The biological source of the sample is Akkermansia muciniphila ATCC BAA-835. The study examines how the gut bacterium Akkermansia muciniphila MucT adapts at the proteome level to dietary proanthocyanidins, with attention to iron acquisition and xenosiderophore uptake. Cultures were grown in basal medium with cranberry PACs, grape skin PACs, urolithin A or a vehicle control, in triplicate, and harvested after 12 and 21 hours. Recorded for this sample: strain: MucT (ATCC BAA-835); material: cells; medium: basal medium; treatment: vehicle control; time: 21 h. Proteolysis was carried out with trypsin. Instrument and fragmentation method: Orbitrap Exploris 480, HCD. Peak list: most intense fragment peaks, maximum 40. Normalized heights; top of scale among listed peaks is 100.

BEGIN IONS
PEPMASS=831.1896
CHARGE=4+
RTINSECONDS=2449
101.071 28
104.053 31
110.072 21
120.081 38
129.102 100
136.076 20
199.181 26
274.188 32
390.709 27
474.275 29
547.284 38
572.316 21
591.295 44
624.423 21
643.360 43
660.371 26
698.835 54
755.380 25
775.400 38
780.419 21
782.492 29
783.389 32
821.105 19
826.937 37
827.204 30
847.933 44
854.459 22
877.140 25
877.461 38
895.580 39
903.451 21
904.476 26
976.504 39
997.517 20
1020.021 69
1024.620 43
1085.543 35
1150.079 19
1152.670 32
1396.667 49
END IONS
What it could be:
1) IRQILTGLEQMSGSIGKLPQDFEHAVNSPR [very likely, 90%]
Mods: none; Monoisotopic mass: 3320.7299 Da; Precursor error: -0.2 ppm; Cleavages seen: 14 of 29; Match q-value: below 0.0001; Source protein: Glycosyl transferase family 2 (Amuc_1892, B2UN95); Neutral mass: 3320.729 Da; Stretches of unproven order: I1-L5, T6-G7, G13-S14, G16-K17, P19-E23, V26-R30
Fragment assignments: 101.07 = Q immonium, 104.05 = M immonium, 110.07 = H immonium, 120.08 = F immonium, 390.71 = y7 2+, 572.32 = y5, 624.42 = b5, 643.36 = y6, 698.84 = y12 2+, 755.38 = y13 2+, 780.42 = y7, 782.49 = b7, 826.94 = precursor-NH3 4+, 847.93 = y15 2+, 895.58 = b8, 904.48 = y16 2+, 976.50 = y18 2+, 1020.02 = y19 2+, 1024.62 = b9, 1085.54 = y20 2+, 1152.67 = b10, 1396.67 = y12
Likely interfering peptide: SDKPGSIITEDLKLHDHLGYQLVSVQDMEQDIASDVR (5+), giving 274.19 = y2, 547.28 = y5, 660.37 = y6, 775.40 = y7, 903.45 = y8